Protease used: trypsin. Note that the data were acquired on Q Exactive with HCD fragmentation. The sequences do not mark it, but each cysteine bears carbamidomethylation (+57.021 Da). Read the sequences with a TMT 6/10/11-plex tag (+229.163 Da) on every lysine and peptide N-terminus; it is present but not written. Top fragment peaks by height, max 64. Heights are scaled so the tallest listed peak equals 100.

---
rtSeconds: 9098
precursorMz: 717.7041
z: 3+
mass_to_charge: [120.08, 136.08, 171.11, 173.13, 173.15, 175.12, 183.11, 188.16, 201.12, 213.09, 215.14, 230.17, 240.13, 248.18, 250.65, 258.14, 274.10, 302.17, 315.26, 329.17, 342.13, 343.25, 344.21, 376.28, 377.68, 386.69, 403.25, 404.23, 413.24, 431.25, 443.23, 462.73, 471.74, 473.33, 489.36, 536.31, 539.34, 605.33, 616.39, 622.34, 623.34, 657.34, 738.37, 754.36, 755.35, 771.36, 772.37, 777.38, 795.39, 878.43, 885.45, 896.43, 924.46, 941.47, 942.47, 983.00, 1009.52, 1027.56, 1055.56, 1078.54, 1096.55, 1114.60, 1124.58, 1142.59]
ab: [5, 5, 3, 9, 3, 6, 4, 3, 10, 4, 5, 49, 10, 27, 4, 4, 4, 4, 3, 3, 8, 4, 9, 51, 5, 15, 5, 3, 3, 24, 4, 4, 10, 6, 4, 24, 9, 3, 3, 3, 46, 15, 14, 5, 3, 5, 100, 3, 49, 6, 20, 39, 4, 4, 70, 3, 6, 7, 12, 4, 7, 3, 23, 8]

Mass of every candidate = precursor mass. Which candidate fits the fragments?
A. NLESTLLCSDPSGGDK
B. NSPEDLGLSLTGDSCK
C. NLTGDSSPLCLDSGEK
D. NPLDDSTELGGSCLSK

Candidate B.

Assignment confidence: 99%
Fragment annotation: internal LG (171.11) | internal LS-CO (173.13) | internal LS-H2O (183.11) | internal LS (201.12) | internal LT (215.14) | tag ion (230.17) | internal GLS-H2O (240.13) | internal GLS (258.14) | internal TGD (274.10) | internal SLT (302.17) | internal PED (342.13) | b(1) (344.21) | y(1) (376.28) | a(2) (403.25) | b(2)-H2O (413.24) | b(2) (431.25) | y(2) (536.31) | y(3)-H2O (605.33) | y(3) (623.34) | b(4) (657.34) | y(4) (738.37) | b(5)-H2O (754.36) | b(5)-NH3 (755.35) | b(5) (772.37) | y(5)-H2O (777.38) | y(5) (795.39) | y(6)-H2O (878.43) | b(6) (885.45) | y(6) (896.43) | b(7)-H2O (924.46) | b(7) (942.47) | y(7) (1009.52) | a(8) (1027.56) | b(8) (1055.56) | y(8)-H2O (1078.54) | y(8) (1096.55) | a(9) (1114.60) | b(9)-H2O (1124.58) | b(9) (1142.59)